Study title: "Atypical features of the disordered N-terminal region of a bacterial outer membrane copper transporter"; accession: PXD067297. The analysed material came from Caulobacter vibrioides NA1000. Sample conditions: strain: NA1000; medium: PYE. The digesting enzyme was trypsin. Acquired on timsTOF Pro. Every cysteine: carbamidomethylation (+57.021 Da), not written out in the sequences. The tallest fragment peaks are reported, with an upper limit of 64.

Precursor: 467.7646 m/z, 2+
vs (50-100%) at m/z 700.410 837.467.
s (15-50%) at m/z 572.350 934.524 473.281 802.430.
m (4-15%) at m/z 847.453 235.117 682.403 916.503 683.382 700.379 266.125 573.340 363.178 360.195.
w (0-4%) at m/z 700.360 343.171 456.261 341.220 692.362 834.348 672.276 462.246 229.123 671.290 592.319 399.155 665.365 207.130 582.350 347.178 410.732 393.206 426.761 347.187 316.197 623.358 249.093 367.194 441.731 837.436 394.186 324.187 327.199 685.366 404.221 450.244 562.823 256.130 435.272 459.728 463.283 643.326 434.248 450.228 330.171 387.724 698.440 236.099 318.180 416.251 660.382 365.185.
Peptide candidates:
1. PHQVLNAR (0.99)
PTMs: none | Elemental formula: C40H67N15O11 | Theoretical neutral mass: 933.5144 Da | Precursor error: +0.2 ppm | Share of listed intensity explained: 71% | Bond coverage: 5 of 7 | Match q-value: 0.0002 | From protein: Protein translocase subunit SecA (secA, B8H392) | Protein positions: 475-482 | Protein's organism: Caulobacter vibrioides | Peptide ends: one end was not made by the enzyme
Annotation:
ion	m/z
y3	360.195
y4	473.281
y5	572.350
y6	700.410
y7	837.467
b2	235.117
b3	363.178
b4	462.246
y3-NH3	343.171
y4-NH3	456.261
y6-NH3	683.382
a4	434.248
p	934.524
HQ internal	266.125
VLN internal	327.199
QVL internal	341.220